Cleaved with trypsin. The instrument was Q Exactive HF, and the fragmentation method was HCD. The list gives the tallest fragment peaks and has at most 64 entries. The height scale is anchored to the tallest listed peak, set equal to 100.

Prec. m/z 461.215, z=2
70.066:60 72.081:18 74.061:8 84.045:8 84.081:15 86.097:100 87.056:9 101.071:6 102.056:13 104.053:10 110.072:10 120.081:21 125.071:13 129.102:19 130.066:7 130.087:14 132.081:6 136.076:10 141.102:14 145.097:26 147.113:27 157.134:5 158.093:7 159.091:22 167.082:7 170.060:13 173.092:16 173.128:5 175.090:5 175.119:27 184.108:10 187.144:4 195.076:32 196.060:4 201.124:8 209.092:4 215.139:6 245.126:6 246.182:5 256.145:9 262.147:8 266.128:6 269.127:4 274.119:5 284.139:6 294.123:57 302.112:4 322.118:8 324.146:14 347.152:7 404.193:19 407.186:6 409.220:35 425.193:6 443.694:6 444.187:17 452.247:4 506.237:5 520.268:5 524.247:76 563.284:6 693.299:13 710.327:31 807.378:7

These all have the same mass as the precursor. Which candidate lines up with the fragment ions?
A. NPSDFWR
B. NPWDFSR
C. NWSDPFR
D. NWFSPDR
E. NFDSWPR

Best fit: B

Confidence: 99%
Ion assignments:
* 70.066 = immonium P
* 87.056 = a1
* 120.081 = immonium F
* 158.093 = y1-NH3
* 159.091 = immonium W
* 175.119 = y1
* 184.108 = a2
* 195.076 = b2-NH3
* 245.126 = y2-NH3
* 256.145 = internal-PW-CO
* 274.119 = internal-WD-CO
* 284.139 = internal-PW
* 302.112 = internal-WD
* 347.152 = y5-NH3++
* 404.193 = y6++
* 409.220 = y3
* 506.237 = y4-H2O
* 524.247 = y4
* 693.299 = y5-NH3
* 710.327 = y5
* 807.378 = y6